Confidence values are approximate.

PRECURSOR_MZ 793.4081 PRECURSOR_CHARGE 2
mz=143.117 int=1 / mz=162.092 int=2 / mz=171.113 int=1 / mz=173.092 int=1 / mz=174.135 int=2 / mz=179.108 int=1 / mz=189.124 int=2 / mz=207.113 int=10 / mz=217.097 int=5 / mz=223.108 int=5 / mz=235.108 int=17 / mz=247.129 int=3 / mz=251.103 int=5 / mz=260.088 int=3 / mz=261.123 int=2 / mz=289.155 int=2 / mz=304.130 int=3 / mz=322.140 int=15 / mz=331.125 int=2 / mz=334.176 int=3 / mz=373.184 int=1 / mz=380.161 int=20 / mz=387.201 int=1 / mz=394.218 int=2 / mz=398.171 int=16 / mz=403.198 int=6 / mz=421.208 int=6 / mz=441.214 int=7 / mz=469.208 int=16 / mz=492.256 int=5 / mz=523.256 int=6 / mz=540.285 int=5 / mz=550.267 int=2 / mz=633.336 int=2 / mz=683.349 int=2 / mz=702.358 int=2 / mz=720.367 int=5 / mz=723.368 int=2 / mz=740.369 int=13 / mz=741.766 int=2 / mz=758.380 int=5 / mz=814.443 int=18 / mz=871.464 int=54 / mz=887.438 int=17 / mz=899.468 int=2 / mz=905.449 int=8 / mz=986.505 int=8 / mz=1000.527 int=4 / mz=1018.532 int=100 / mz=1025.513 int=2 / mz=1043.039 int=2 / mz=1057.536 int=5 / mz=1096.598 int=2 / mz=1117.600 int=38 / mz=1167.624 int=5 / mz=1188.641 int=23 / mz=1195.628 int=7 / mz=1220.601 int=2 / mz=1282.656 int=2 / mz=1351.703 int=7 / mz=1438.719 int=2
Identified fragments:
  247.129 y2 +DL
  814.443 y8
  871.464 y9 +G
  1018.532 y10 +F
  1117.600 y11 +V
  1188.641 y12 +A
  1351.703 y13 +Y
  235.108 b2 +FS
  398.171 b3 +Y
  469.208 b4 +A
  1025.513 b9
  1195.628 b11 +VA
  1282.656 b12 +S
  1000.527 y10-H2O
  217.097 b2-H2O
  380.161 b3-H2O
  550.267 b5-H2O
  207.113 a2
  441.214 a4
  1167.624 a11
  143.117 int. AV-CO
  171.113 int. AV
  223.108 int. SY-CO
  251.103 int. SY
  260.088 int. SGD
  304.130 int. SYA-H2O
  322.140 int. SYA
  331.125 int. ASGD
  334.176 int. YAV
  421.208 int. SYAV
Ranking: {"FSYAVFGPRVASGDL": "99%"}
Formula: C74H108N18O21; Bonds covered: 10 of 14; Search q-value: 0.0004; Taxon: Mus musculus; Order not shown by the fragments: F1-S2, P8-R9, V10-A11, D14-L15

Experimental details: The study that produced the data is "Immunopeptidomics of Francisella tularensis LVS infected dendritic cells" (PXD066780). Digestion enzyme: none used. Mass spectrometer used: Q Exactive.